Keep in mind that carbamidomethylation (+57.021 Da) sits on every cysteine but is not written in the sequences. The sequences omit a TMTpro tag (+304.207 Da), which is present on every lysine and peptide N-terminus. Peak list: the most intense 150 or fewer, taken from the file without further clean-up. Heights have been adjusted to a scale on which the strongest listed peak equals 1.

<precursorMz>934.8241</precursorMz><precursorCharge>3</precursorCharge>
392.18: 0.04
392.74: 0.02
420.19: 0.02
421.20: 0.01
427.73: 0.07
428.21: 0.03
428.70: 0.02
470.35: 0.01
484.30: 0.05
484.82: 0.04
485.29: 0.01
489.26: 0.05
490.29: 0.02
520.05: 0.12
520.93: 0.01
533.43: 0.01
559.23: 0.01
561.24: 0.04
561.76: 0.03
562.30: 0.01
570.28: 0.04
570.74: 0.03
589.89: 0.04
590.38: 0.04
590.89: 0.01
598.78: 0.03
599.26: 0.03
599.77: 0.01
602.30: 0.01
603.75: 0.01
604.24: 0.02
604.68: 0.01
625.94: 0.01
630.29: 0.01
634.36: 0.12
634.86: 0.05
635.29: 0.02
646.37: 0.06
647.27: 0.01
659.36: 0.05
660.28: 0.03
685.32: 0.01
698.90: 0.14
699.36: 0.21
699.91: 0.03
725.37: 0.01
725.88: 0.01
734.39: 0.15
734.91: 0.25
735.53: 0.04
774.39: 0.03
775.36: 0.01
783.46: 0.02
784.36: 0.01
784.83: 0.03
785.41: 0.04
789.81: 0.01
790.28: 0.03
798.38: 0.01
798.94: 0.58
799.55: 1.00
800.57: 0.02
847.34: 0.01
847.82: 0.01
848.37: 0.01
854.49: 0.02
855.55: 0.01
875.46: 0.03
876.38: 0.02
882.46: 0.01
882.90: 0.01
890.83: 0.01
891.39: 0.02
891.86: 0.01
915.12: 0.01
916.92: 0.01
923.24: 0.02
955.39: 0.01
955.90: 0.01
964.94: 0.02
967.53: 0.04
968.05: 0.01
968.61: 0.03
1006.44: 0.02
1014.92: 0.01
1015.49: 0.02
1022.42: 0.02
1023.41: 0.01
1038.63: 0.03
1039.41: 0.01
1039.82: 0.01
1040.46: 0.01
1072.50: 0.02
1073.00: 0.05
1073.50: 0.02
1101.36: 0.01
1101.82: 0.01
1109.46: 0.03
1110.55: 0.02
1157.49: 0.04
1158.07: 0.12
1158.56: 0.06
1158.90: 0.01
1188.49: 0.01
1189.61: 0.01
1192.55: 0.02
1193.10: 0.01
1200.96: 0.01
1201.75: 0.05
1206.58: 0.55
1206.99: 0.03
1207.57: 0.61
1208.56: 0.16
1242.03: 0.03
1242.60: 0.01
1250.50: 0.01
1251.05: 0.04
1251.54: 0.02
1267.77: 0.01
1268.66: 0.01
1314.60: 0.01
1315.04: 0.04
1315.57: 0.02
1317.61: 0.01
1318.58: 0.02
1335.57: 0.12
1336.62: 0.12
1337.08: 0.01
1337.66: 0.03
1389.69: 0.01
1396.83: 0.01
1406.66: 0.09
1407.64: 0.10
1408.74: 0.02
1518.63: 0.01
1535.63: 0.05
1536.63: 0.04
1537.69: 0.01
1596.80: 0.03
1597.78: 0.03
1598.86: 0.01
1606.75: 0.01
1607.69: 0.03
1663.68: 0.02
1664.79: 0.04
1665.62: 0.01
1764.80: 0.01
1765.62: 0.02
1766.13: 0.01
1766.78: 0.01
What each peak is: 489.26: y(4)+, 659.36: y(6)+, 774.39: y(7)+, 875.46: y(8)+, 1022.42: y(9)+, 1109.46: y(10)+, 1206.58: y(11)+, 1335.57: y(12)+, 1406.66: y(13)+, 1535.63: y(14)+, 646.37: b(3)+, 783.46: b(4)+, 427.73: b(5)++, 967.53: b(6)+, 484.30: b(6)++, 1038.63: b(7)+, 520.05: b(7)++, 570.28: b(8)++, 598.78: b(9)++, 634.36: b(10)++, 699.36: b(11)++, 734.39: b(12)++, 1596.80: b(13)+, 798.94: b(13)++, 1158.07: b(20)++, 490.29: y(4)+ M+1, 647.27: b(3)+ M+1, 660.28: y(6)+ M+1, 775.36: y(7)+ M+1, 784.36: b(4)+ M+1, 876.38: y(8)+ M+1, 1023.41: y(9)+ M+1, 1110.55: y(10)+ M+1, 1336.62: y(12)+ M+1, 1536.63: y(14)+ M+1, 1597.78: b(13)+ M+1
Leading candidate: DLLHAIATGAEAEPSFTDGLSVQR [0.99]
Formula: C116[13C]7H197N31[15N]2O41
Precursor mass error: -0.6 ppm
Share of listed intensity explained: 41%
Order not fixed by the main ion series: D1-L3, G19-L20, S21-R24

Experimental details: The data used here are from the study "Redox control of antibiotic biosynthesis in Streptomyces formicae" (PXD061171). Species: Streptomyces formicae. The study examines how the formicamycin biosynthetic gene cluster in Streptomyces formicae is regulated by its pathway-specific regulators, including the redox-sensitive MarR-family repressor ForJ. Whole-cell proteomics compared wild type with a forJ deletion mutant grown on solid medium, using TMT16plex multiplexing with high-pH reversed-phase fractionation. Experimental condition: material: whole-cell biomass; medium: SFM agar; time: 5 days growth. Digest: trypsin. Instrument = Orbitrap Eclipse; fragmentation = CID. Expect fragment mass errors of up to 0.5 m/z.